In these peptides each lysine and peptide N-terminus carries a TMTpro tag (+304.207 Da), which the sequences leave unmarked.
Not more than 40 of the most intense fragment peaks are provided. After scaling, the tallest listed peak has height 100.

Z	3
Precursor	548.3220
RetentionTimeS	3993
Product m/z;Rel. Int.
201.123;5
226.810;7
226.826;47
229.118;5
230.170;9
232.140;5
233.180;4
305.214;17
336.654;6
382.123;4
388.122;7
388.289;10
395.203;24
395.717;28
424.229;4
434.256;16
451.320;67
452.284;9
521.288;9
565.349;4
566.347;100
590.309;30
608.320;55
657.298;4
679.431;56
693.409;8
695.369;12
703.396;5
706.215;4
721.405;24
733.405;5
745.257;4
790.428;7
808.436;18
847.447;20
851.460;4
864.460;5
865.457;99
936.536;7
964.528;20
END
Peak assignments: y1 +K = 451.320, y2 +D = 566.347, y3 +L = 679.431, b1 +E = 434.256, b2 +S = 521.288, b3 +S = 608.320, b4 +L = 721.405, b5 +S = 808.436, b6 +G = 865.457, b7 +V = 964.528, b3-H2O = 590.309, b4-H2O = 703.396, b5-H2O = 790.428, b6-H2O = 847.447, a4 = 693.409, a7 = 936.536, internal SL = 201.123, internal LD = 229.118, cleaved tag = 305.214
Rank 1: ESSLSGVLDK
Probability correct: 0.99
Other possibilities: none
Modified residues: only the fixed ones; Formula: C59[13C]14H125N13[15N]4O24; Calculated monoisotopic mass: 1641.9434 Da; Share of listed intensity explained: 73%; Residues the ladder does not order: none

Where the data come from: The sample originates from Bdellovibrio bacteriovorus HD100. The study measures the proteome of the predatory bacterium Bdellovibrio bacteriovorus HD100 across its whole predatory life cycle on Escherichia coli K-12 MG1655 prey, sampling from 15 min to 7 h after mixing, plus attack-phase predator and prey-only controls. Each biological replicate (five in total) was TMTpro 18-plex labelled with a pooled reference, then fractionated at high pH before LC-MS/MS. Sample conditions: strain: HD100 and K-12 MG1655; material: cell pellet; genotype: wild type; medium: Ca/HEPES buffer. Enzyme: trypsin. Which instrument? Orbitrap Fusion Lumos.